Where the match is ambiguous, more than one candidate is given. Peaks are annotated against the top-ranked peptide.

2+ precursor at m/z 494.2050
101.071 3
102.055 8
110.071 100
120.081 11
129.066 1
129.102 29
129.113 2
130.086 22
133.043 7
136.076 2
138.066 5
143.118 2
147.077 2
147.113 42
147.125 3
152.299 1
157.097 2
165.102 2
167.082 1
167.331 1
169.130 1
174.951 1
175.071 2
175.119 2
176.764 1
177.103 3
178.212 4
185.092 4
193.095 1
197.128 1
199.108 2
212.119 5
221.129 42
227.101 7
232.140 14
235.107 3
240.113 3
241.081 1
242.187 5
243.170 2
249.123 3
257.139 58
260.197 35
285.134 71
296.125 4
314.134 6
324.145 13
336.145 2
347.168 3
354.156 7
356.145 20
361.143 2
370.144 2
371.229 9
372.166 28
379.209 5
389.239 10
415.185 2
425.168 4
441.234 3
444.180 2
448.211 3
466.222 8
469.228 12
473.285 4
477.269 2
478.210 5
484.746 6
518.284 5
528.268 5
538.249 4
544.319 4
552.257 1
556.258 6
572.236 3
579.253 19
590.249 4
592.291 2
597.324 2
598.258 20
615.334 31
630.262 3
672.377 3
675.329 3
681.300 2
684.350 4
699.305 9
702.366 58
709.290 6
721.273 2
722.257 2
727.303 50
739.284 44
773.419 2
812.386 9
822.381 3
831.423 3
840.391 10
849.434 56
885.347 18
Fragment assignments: {"120.081": "Imm-F", "129.113": "Imm-R", "133.043": "Imm-C(cam)", "175.119": "y1", "221.129": "a2", "232.140": "y2", "249.123": "b2", "347.168": "y3", "361.143": "y6-H2O++", "370.144": "y6++", "478.210": "y4", "579.253": "y5", "721.273": "y6-H2O", "722.257": "y6-NH3", "739.284": "y6"}
First choice: TFC(+57.02)TMDGR [probable, 90%]
Backbone bonds with an ion: 6 of 7 | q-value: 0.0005 | Residues whose order the peaks leave open: T1-F2

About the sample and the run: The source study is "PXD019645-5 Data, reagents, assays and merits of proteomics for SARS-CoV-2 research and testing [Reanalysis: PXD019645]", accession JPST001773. Cell lysate digested and fractionated offline (about 48 fractions); fractions analysed by LC-MS/MS on an Orbitrap Fusion Lumos, processed with MaxQuant. The peptides result from digestion with trypsin. Acquired on Orbitrap Fusion Lumos.